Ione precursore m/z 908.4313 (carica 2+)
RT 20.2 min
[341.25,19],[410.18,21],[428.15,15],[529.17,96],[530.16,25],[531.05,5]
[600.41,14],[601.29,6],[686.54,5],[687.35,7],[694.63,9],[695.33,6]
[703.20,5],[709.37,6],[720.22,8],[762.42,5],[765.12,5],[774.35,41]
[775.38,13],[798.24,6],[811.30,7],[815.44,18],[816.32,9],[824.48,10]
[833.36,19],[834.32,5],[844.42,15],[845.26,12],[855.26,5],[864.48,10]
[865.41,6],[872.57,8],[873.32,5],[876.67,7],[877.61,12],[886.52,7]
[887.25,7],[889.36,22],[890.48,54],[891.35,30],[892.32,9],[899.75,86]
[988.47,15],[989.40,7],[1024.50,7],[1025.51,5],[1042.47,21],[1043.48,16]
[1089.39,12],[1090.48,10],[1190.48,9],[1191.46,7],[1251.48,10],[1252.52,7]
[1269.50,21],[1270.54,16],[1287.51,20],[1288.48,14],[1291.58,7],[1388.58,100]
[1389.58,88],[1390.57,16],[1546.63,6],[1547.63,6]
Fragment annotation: 529.17 (y4+) | 600.41 (y5+ +A) | 687.35 (y6+ +S) | 774.35 (y7+ +S) | 889.36 (y8+ +D) | 988.47 (y9+ +V) | 1089.39 (y10+ +T) | 1190.48 (y11+ +T) | 1291.58 (y12+ +T) | 1388.58 (y13+ +P) | 1546.63 (y15+ +GT) | 824.48 (y16++ +T) | 428.15 (b5+) | 1042.47 (b11+) | 1287.51 (b14+ +SSA) | 815.44 (y16-H2O++) | 410.18 (b5-H2O+) | 709.37 (b8-H2O+) | 1024.50 (b11-H2O+) | 1269.50 (b14-H2O+) | 899.75 (precursor-H2O++) | 530.16 (y4+ isotope) | 601.29 (y5+ isotope) | 775.38 (y7+ isotope) | 989.40 (y9+ isotope) | 1025.51 (b11-H2O+ isotope) | 1043.48 (b11+ isotope) | 1090.48 (y10+ isotope) | 1191.46 (y11+ isotope) | 1270.54 (b14-H2O+ isotope) | 1288.48 (b14+ isotope) | 1389.58 (y13+ isotope) | 1547.63 (y15+ isotope)
Best candidate: PATGTPTTTVDSSAPPC(cam)R
Confidence: 99%
Next best: none in contention
Formula: C74H122N22O29S; Precursor error: +0.6 ppm; Share of listed intensity explained: 70%; Backbone bonds with an ion: 12 of 17; Residues whose order the peaks leave open: P1-A2, G4-T5, P15-R18

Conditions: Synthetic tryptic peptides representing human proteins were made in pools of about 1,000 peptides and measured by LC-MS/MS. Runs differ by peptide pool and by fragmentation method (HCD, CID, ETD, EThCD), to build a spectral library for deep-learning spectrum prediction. Sample details: run type: standard; material: synthetic tryptic peptide pool. Tandem mass spectra were obtained on Orbitrap Fusion ETD by means of CID fragmentation. The fragment scans are low resolution (about ±0.5 m/z). The sample consists of synthetic peptides.